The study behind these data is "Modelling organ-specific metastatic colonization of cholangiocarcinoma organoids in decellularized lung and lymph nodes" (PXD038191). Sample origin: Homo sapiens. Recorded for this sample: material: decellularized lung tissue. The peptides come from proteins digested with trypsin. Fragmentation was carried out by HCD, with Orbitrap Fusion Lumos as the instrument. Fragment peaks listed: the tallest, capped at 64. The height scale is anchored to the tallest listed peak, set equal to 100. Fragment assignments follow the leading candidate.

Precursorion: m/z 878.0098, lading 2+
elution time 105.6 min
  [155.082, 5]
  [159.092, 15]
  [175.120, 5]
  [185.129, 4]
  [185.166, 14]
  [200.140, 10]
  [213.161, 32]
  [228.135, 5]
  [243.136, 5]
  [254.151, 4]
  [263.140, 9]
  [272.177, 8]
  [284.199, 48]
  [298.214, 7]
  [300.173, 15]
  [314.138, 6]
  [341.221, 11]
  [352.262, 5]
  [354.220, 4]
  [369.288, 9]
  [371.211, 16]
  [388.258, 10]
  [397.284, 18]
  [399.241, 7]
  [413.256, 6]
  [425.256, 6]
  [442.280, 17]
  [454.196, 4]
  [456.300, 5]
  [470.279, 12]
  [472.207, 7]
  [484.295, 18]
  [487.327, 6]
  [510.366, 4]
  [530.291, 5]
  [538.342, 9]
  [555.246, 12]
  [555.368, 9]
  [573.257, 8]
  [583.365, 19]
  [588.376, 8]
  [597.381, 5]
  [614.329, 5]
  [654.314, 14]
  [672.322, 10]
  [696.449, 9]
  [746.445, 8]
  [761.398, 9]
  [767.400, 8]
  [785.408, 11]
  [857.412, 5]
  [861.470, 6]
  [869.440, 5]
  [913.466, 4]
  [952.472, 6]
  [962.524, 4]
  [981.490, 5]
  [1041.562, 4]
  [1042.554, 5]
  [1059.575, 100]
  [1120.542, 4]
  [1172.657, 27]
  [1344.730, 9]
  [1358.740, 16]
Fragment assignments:
| m/z | ion |
|---|---|
| 388.258 | y3 +LQK |
| 487.327 | y4 +V |
| 588.376 | y5 +T |
| 746.445 | y7 +SA |
| 861.470 | y8 +D |
| 962.524 | y9 +T |
| 1059.575 | y10 +P |
| 530.291 | y10^2+ |
| 1172.657 | y11 +L |
| 1358.740 | y12 +W |
| 213.161 | b2 +VL |
| 284.199 | b3 +A |
| 397.284 | b4 +L |
| 583.365 | b5 +W |
| 696.449 | b6 +L |
| 1041.562 | y10-H2O |
| 1042.554 | y10-NH3 |
| 185.166 | a2 |
| 369.288 | a4 |
| 555.368 | a5 |
| 185.129 | internal LA |
| 272.177 | internal LW-CO |
| 298.214 | internal LAL |
| 300.173 | internal LW |
| 314.138 | internal PTD |
| 341.221 | internal VLQ |
| 371.211 | internal ALW |
| 413.256 | internal LWL |
| 472.207 | internal PTDSA |
| 484.295 | internal LALW |
| 573.257 | internal PTDSAT |
| 159.092 | Imm-W |
Best match: VLALWLPTDSATVLQK - firm, 99%
PTMs: none | Formula: C82H135N19O23 | Theoretical neutral mass: 1753.9978 Da | Mass error: +4.1 ppm | Explained intensity: 68% | Source protein: Laminin subunit beta-3 (LAMB3, Q13751) | Species: Homo sapiens